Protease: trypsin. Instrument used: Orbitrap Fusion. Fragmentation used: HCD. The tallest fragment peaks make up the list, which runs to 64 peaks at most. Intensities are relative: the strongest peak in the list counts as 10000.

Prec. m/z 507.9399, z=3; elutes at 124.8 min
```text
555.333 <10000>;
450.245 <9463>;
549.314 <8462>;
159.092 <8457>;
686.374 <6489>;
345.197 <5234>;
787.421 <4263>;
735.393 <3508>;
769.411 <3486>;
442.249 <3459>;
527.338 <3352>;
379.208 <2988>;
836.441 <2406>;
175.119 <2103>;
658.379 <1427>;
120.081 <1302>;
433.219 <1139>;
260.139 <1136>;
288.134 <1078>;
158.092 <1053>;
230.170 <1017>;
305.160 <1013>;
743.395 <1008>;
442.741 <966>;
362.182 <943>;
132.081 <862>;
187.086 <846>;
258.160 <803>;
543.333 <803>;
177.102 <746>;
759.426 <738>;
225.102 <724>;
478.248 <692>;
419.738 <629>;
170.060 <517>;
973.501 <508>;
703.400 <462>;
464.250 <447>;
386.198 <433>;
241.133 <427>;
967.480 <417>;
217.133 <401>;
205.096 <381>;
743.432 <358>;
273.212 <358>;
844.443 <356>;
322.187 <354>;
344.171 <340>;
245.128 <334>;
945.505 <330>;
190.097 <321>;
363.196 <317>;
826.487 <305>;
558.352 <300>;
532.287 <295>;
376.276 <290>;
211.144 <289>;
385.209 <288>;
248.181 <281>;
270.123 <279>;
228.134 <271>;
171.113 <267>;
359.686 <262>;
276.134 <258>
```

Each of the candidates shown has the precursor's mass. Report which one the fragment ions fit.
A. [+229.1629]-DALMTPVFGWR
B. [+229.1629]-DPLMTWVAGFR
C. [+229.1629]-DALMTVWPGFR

Choice B, [+229.1629]-DPLMTWVAGFR. Matched fragment ions of the b and y series: 2 for A, 14 for B and 4 for C.

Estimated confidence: 0.99
Ions assigned:
mz,ion
175.119,y1
322.187,y2
379.208,y3
450.245,y4
549.314,y5
735.393,y6
836.441,y7
967.480,y8
345.197,b1
442.249,b2
555.333,b3
686.374,b4
787.421,b5
973.501,b6
158.092,y1-NH3
305.160,y2-NH3
362.182,y3-NH3
433.219,y4-NH3
532.287,y5-NH3
359.686,y6-NH3++
769.411,b5-H2O
527.338,a3
658.379,a4
759.426,a5
945.505,a6
171.113,int(VA)
177.102,int(GF-CO)
205.096,int(GF)
211.144,int(PL)
228.134,int(VAG)
260.139,int(TW-CO)
270.123,int(TW-H2O)
276.134,int(AGF)
288.134,int(TW)
120.081,immonium F
159.092,immonium W
230.170,whole tag